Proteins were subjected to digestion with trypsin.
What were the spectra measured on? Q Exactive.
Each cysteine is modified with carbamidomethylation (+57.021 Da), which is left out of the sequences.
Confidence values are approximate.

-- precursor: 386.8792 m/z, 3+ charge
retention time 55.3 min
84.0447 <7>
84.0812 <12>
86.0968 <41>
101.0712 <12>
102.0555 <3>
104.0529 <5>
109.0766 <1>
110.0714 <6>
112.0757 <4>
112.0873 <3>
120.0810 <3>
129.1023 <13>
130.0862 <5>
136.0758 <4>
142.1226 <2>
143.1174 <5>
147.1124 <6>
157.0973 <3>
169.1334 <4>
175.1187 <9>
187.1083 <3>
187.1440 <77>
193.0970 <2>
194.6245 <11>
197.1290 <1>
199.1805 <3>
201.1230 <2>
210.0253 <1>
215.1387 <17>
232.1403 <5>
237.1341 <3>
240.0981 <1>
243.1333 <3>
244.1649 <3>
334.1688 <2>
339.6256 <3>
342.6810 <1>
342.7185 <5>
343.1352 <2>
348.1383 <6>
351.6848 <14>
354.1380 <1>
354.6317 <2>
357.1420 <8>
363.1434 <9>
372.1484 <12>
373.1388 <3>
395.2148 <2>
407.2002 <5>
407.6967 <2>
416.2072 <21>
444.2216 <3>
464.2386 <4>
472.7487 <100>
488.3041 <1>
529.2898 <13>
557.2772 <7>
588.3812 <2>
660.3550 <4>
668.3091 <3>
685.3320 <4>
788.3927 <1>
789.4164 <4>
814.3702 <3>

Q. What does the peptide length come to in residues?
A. Its length is 10 residues.

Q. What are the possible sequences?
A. TLLEQADRGR (prob. 99%)

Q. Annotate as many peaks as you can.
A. 84.04 E-H2O immonium; 86.10 L/I immonium; 101.07 Q immonium; 102.06 E immonium; 112.09 R-NH3 immonium; 175.12 y1; 187.14 a2; 194.62 y3 2+; 197.13 b2-H2O; 215.14 b2; 232.14 y2; 243.13 y4-H2O 2+; 342.68 y6-H2O 2+; 351.68 y6 2+; 407.20 y7-H2O 2+; 407.70 y7-NH3 2+; 416.21 y7 2+; 464.24 y8-NH3 2+; 472.75 y8 2+; 529.29 y9 2+; 557.28 y5-NH3; 685.33 y6-NH3

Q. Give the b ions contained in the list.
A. b2.

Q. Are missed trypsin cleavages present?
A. 1 left uncut: after R8.

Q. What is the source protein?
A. Myosin heavy chain, muscle (Mhc, P05661), residues 1689 to 1698 (other genes whose proteins hold it: 1).

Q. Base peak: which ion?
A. Peak m/z 472.7487 -> y8 2+: the last 8 residues (LEQADRGR), charge 2+.